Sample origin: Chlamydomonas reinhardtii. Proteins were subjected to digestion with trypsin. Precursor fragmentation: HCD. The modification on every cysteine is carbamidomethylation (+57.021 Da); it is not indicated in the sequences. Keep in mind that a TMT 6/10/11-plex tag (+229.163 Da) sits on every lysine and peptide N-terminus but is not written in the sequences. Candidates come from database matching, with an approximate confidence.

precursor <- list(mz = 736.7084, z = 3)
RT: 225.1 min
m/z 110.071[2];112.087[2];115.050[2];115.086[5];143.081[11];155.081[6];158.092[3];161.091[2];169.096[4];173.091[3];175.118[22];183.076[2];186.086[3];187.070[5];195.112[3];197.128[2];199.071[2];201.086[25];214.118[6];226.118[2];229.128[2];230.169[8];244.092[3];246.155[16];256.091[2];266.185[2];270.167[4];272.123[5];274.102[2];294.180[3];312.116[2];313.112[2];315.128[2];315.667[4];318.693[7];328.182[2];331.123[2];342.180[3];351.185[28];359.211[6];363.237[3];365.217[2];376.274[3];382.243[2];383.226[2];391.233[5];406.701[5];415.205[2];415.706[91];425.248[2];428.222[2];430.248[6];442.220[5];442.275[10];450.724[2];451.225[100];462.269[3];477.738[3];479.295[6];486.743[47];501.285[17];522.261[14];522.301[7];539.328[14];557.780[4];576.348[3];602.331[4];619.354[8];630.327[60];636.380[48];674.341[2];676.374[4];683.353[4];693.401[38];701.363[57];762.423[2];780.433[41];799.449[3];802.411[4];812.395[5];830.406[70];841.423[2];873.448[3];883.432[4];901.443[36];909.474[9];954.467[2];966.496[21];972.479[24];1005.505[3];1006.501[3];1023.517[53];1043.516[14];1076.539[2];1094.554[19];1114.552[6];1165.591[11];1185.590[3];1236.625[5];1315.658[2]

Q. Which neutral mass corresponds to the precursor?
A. 2207.103 Da, calculated as (m/z − 1.00728) × 3.

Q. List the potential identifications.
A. EAAEAEAAAAAGGESGPPPVAR
Estimated confidence: confident, 99%
Runners-up: -

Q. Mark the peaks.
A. 112.087 [immonium R-NH3], 115.050 [int GG], 115.086 [int AA-CO], 143.081 [int AA], 155.081 [int GP], 158.092 [y(1)-NH3], 173.091 [int AE-CO], 175.118 [y(1)], 183.076 [int AE-H2O], 186.086 [int AGG], 187.070 [int GE], 195.112 [int PP], 197.128 [int PV], 201.086 [int AE], 214.118 [int AAA], 229.128 [y(2)-NH3], 230.169 [whole tag], 244.092 [int GGE], 246.155 [y(2)], 256.091 [int GES-H2O], 270.167 [y(5)++], 272.123 [int AAE], 274.102 [int GES], 294.180 [int PPV], 315.128 [int AGGE], 318.693 [y(6)++], 331.123 [int GGES], 359.211 [b(1)], 365.217 [int PPVA], 391.233 [int PPPV], 425.248 [y(4)-NH3], 430.248 [b(2)], 442.275 [y(4)], 462.269 [int PPPVA], 501.285 [b(3)], 522.301 [y(5)-NH3], 539.328 [y(5)], 602.331 [a(4)], 619.354 [y(6)-NH3], 630.327 [b(4)], 636.380 [y(6)], 676.374 [y(7)-NH3], 683.353 [b(5)-H2O], 693.401 [y(7)], 701.363 [b(5)], 762.423 [y(8)-H2O], 780.433 [y(8)], 802.411 [a(6)], 812.395 [b(6)-H2O], 830.406 [b(6)], 873.448 [a(7)], 883.432 [b(7)-H2O], 901.443 [b(7)], 909.474 [y(9)], 954.467 [b(8)-H2O], 966.496 [y(10)], 972.479 [b(8)], 1005.505 [y(11)-H2O], 1006.501 [y(11)-H2O 13C], 1023.517 [y(11)], 1043.516 [b(9)], 1076.539 [y(12)-H2O], 1094.554 [y(12)], 1114.552 [b(10)], 1165.591 [y(13)], 1185.590 [b(11)], 1236.625 [y(14)]